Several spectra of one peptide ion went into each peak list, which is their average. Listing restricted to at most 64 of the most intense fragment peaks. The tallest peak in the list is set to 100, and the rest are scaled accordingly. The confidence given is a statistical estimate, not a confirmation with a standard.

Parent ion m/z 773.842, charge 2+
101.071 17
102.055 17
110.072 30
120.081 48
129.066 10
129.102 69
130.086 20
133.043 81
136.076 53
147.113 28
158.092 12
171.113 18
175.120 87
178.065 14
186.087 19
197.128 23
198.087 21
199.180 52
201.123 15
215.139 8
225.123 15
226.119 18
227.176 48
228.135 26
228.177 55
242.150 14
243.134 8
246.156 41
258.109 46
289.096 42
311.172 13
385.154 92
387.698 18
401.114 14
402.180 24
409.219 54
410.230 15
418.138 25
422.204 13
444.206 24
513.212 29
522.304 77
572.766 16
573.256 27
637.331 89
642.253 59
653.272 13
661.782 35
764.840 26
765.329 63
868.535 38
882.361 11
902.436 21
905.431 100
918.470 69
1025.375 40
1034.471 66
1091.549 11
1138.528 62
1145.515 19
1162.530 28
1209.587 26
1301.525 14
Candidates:
1. Q[Gln->pyro-Glu]LC[Carbamidomethyl]QEMHDLYAR | very strong
PTMs: cyclisation to pyroglutamate on Q1 and carbamidomethylation on C3; Molecular formula: C65H99N19O21S2; Bond coverage: 10 of 11; Protein match: Inducible ornithine decarboxylase (speF, P24169)
Identified fragments:
101.071 17 immonium Q
102.055 17 immonium E
110.072 30 immonium H
120.081 48 ?
129.066 10 ?
129.102 69 ?
130.086 20 ?
133.043 81 immonium C(cam)
136.076 53 immonium Y
147.113 28 ?
158.092 12 y1-NH3
171.113 18 ?
175.120 87 y1
178.065 14 ?
186.087 19 ?
197.128 23 a2
198.087 21 ?
199.180 52 ?
201.123 15 ?
215.139 8 ?
225.123 15 b2
226.119 18 ?
227.176 48 ?
228.135 26 ?
228.177 55 ?
242.150 14 ?
243.134 8 ?
246.156 41 y2
258.109 46 QE internal
289.096 42 C[Carbamidomethyl]Q internal
311.172 13 ?
385.154 92 b3
387.698 18 y6^2
401.114 14 ?
402.180 24 LC[Carbamidomethyl]Q internal
409.219 54 y3
410.230 15 y3 M+1
418.138 25 C[Carbamidomethyl]QE internal
422.204 13 ?
444.206 24 ?
513.212 29 b4
522.304 77 y4
572.766 16 y9-H2O^2
573.256 27 y9-NH3^2
637.331 89 y5
642.253 59 b5
653.272 13 y10-NH3^2
661.782 35 y10^2
764.840 26 precursor-H2O^2
765.329 63 precursor-NH3^2
868.535 38 ?
882.361 11 ?
902.436 21 ?
905.431 100 y7
918.470 69 ?
1025.375 40 b8
1034.471 66 y8
1091.549 11 ?
1138.528 62 ?
1145.515 19 ?
1162.530 28 y9
1209.587 26 ?
1301.525 14 b10

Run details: Origin (species): Escherichia coli. The method of fragmentation was HCD.